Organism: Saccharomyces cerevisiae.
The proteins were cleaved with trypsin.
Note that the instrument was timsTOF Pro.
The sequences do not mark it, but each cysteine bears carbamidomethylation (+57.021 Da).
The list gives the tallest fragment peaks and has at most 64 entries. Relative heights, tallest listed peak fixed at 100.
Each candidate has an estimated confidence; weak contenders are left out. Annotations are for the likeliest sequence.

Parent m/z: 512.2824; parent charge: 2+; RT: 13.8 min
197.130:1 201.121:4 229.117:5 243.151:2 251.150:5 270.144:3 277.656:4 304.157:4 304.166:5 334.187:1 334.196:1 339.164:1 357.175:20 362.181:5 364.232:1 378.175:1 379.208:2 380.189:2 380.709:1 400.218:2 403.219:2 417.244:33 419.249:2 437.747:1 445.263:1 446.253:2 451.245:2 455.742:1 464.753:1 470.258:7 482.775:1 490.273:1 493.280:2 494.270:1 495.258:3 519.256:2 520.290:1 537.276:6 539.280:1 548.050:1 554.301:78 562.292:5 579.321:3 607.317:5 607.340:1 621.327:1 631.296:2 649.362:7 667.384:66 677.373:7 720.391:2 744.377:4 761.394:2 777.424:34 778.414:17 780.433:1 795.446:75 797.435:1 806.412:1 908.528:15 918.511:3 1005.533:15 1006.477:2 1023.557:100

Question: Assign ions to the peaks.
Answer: 304.157 is y2 +ER, 417.244 is y3 +L, 554.301 is y4 +H, 277.656 is y4^2, 667.384 is y5 +L, 334.196 is y5^2, 795.446 is y6 +Q, 908.528 is y7 +I, 229.117 is b2 +DI, 357.175 is b3 +Q, 470.258 is b4 +L, 607.317 is b5 +H, 400.218 is y3-NH3, 537.276 is y4-NH3, 778.414 is y6-NH3, 446.253 is y7-NH3^2, 339.164 is b3-H2O, 201.121 is a2, 579.321 is a5, 1023.557 is parent, 251.150 is internal-LH, 362.181 is internal-HLE-H2O, 364.232 is internal-LHL, 379.208 is internal-QLH, 380.189 is internal-HLE

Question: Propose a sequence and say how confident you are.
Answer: DIQLHLER (confidence 99%)

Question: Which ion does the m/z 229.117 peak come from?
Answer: m/z 229.117: b2, the first 2 residues (DI), charge 1+.

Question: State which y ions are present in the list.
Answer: y2, y3, y4, y5, y6 and y7.

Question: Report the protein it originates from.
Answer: SAGA complex/transcription factor TFIID complex subunit TAF12 (TAF12, Q03761), residues 477 to 484.

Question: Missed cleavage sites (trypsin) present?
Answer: None.